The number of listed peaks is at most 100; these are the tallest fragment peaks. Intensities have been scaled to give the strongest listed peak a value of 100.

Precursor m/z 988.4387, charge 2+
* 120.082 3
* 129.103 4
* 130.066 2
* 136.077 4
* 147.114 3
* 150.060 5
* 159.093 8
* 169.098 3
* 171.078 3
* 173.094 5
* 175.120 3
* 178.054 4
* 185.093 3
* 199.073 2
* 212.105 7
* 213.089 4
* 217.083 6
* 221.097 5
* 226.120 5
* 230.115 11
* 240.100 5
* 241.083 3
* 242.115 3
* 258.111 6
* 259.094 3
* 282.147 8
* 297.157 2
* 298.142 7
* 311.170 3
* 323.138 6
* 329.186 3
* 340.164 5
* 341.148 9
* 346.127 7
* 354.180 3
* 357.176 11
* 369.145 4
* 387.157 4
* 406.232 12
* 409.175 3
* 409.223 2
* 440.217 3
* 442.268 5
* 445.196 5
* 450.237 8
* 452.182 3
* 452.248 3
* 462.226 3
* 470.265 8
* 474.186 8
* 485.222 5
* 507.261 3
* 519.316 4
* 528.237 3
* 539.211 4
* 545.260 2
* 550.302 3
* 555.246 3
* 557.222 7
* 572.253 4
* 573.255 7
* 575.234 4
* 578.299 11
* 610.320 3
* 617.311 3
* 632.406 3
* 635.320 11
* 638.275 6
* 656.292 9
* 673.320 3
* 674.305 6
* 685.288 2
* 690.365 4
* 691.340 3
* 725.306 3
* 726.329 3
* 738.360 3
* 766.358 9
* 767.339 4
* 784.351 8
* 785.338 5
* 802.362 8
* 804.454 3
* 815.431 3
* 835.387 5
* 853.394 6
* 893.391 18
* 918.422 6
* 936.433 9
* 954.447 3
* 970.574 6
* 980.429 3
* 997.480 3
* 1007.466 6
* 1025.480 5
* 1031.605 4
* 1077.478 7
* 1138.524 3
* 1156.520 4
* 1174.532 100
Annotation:
150.060  y1
221.097  y2
409.175  y4
725.306  y8
893.391  y10
980.429  y11
1077.478  y12
1174.532  y13
445.196  b4
573.255  b5
674.305  b6
802.362  b7
1156.520  y13-H2O
169.098  b2-H2O
298.142  b3-H2O
555.246  b5-H2O
656.292  b6-H2O
784.351  b7-H2O
785.338  b7-NH3
545.260  a5
226.120  int PAG
282.147  int PPS
297.157  int PAGA
346.127  int SEE
354.180  int PAGAG
369.145  int EEQ-H2O
387.157  int EEQ
450.237  int PPSPA
474.186  int SEEQ
485.222  int PAGAGM
507.261  int PPSPAG
Putative IDs: {"VSEEQTQPPSPAGAGMSTAM": "99%"}
Modified residues: none | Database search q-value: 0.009 | Neutral mass: 1974.863 Da | Specificity: one end was not made by the enzyme | Order not fixed by the main ion series: V1-E4, P11-A12, G13-M16, S17-T18

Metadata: Derived from Homo sapiens. Experimental condition: strain: Jurkat clone E6-1; material: cells; medium: RPMI-1640 with 10% FBS. Cleaved with trypsin. The data come from Q Exactive. Charge deconvolution was applied to those fragments whose charge was readable.